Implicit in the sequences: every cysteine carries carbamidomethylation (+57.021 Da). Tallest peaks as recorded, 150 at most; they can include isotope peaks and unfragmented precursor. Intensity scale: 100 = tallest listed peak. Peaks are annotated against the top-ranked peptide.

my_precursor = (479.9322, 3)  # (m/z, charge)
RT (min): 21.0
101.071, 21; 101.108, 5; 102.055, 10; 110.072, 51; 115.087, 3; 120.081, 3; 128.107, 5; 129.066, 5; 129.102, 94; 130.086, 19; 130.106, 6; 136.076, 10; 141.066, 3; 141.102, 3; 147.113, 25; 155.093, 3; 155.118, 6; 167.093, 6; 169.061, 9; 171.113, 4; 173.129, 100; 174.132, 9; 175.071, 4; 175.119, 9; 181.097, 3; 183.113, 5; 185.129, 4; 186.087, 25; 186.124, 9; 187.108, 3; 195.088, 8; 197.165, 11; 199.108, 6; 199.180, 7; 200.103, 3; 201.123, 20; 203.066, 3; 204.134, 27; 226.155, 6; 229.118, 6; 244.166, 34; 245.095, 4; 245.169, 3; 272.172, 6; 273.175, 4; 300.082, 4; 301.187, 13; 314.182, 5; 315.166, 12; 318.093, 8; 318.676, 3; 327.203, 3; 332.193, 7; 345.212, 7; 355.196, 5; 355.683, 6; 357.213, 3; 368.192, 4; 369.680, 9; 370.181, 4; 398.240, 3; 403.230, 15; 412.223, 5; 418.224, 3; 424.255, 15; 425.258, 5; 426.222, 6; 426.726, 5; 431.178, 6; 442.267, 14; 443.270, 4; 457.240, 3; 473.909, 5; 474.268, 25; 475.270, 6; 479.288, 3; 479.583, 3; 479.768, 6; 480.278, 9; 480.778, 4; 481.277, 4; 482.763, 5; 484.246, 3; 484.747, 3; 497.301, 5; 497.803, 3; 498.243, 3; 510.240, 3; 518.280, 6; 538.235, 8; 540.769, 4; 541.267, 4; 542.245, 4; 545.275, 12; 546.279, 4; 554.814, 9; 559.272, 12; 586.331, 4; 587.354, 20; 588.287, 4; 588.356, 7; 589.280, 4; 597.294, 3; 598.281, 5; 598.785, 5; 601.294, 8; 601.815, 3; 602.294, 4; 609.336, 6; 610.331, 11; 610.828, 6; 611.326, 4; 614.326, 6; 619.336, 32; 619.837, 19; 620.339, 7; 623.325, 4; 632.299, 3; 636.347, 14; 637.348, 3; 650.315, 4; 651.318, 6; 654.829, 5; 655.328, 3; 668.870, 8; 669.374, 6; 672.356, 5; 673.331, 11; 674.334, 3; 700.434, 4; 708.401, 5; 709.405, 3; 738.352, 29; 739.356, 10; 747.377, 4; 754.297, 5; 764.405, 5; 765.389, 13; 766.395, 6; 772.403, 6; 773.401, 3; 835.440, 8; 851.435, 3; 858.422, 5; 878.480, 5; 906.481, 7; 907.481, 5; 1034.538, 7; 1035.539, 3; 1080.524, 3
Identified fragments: 147.113 y1; 204.134 y2; 332.193 y3; 403.230 y4; 474.268 y5; 587.354 y6; 700.434 y7; 497.301 y9(2+); 554.814 y10(2+); 619.336 y11(2+); 668.870 y12(2+); 201.123 b2; 601.294 b5; 738.352 b6; 369.680 b6(2+); 851.435 b7; 426.222 b7(2+); 482.763 b8(2+); 518.280 b9(2+); 129.102 y1-H2O; 130.086 y1-NH3; 186.124 y2-H2O; 187.108 y2-NH3; 314.182 y3-H2O; 315.166 y3-NH3; 457.240 y5-NH3; 610.331 y11-H2O(2+); 183.113 b2-H2O; 173.129 a2; 185.129 internal-LA; 186.087 internal-QG; 200.103 internal-AQ; 229.118 internal-VE; 538.235 internal-EDRH; 101.071 Imm-Q; 101.108 Imm-K; 102.055 Imm-E; 110.072 Imm-H; 130.106 y1-H2O 13C; 174.132 a2 13C; 370.181 b6(2+) 13C; 426.726 b7(2+) 13C; 475.270 y5 13C; 497.803 y9(2+) 13C; 588.356 y6 13C; 602.294 b5 13C; 610.828 y11-H2O(2+) 13C; 611.326 y11-H2O(2+) 13C2; 619.837 y11(2+) 13C; 620.339 y11(2+) 13C2; 669.374 y12(2+) 13C; 739.356 b6 13C
Candidate: TVEDRHILAAQGK
Confidence: secure
Molecular formula: C61H104N20O20
Theoretical neutral mass: 1436.7736 Da
Precursor mass error: +0.8 ppm
Share of listed intensity explained: 57%
Cleavages seen: 12 of 12
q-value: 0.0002
Source protein: Glycine amidinotransferase (GATM, A0A671XX23)
Position in protein: 231-243
Probably co-isolated: KIDSDLEGHPTPK (3+, m/z 479.58): 244.166 y2; 345.212 y3; 357.213 b3; 442.267 y4; 559.272 b5; 636.347 y6; 672.356 b6; 765.389 y7; 858.422 b8; 1080.524 y10

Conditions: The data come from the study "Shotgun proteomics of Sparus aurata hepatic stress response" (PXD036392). The sample comes from Sparus aurata. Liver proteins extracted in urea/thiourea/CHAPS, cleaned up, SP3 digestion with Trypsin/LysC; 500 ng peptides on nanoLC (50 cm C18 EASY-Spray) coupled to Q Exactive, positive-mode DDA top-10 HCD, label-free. The digest was prepared with trypsin. Analysis was carried out on Q Exactive.